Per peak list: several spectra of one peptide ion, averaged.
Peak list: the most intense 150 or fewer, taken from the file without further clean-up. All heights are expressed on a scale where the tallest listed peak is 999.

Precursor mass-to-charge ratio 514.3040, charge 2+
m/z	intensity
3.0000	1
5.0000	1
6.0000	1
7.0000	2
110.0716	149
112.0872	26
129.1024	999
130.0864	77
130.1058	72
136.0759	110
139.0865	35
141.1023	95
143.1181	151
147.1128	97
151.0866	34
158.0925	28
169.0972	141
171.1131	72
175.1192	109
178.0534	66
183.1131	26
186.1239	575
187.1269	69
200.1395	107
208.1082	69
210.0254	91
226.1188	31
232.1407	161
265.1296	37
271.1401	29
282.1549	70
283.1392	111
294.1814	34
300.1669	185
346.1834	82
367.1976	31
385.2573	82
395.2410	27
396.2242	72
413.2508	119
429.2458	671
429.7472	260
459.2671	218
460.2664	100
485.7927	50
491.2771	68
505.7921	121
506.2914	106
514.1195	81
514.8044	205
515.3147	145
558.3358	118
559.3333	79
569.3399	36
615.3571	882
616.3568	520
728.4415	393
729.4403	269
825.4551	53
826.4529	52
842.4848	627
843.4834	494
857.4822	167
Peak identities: 615.36 -> y6, 842.48 -> y8, 186.12 -> b2, 616.36 -> y6 M+1, 843.48 -> y8 M+1, 728.44 -> y7, 729.44 -> y7 M+1, 459.27 -> y4, 300.17 -> b3, 232.14 -> y2, 143.12 -> internal LG-CO, 169.10 -> b2-NH3, 505.79 -> precursor-NH3(2+), 413.25 -> b4, 558.34 -> y5, 283.14 -> b3-NH3, 175.12 -> y1, 506.29 -> precursor-NH3(2+) M+1, 460.27 -> y4 M+1, 346.18 -> y3, 385.26 -> a4, 559.33 -> y5 M+1, 171.11 -> internal LG, 396.22 -> b4-NH3, 282.15 -> b3-H2O, 187.13 -> b2 M+1, 825.46 -> y8-NH3, 826.45 -> y8-NH3 M+1, 485.79 -> y9(2+), 569.34 -> b6, 158.09 -> y1-NH3, 395.24 -> b4-H2O, 112.09 -> immonium R-NH3
Potential peptides:
* GKNLGVINGR, very high
Modified residues: none
Chemical formula: C43H78N16O13
Matched intensity: 62%
Backbone bonds with an ion: 9 of 9
Order not shown by the fragments: none

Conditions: Sample origin: Escherichia coli. MS/MS fragmentation: HCD.